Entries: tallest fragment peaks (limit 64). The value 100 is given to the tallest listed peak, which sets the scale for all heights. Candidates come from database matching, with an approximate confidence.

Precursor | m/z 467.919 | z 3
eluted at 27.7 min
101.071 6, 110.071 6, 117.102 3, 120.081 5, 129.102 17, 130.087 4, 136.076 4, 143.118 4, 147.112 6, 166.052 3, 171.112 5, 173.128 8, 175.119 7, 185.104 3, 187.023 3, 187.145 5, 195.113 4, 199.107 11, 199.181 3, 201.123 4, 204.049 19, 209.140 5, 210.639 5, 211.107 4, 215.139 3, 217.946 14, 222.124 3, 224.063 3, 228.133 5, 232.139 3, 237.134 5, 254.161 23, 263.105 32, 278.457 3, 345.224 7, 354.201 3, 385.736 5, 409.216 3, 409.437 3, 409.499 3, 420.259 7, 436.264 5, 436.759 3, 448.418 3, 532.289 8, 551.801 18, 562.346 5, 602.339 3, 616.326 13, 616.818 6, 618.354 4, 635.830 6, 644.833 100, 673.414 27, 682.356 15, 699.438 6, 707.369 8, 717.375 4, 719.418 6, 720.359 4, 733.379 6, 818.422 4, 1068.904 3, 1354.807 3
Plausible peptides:
1. IGEQRTGSEVIGR: 0.99
Elemental formula: C57H100N20O21
Matched intensity: 32%
Cleavages seen: 6 of 12
Protein: TRIO and F-actin-binding protein (Triobp, Q99KW3)
Organism: Mus musculus
Residues the ladder does not order: Q4-V10
Peak annotations: immonium Q (101.071) | a2 (143.118) | b2 (171.112) | y1 (175.119) | y2 (232.139) | y3 (345.224) | y10(2+) (551.801) | y11(2+) (616.326) | y12-H2O(2+) (635.830) | y12(2+) (644.833)

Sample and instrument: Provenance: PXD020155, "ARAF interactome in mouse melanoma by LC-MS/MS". In terms of species, the sample is from Mus musculus. Sample details: strain: NRAS-mutated mouse melanoma cells; material: cultured melanoma cells; medium: HAM F-12 with 10% fetal bovine serum; extract: anti-ARAF immunoprecipitation, on-bead tryptic digest. Proteins were subjected to digestion with trypsin. Precursors were fragmented using HCD; instrument: Q Exactive HF-X.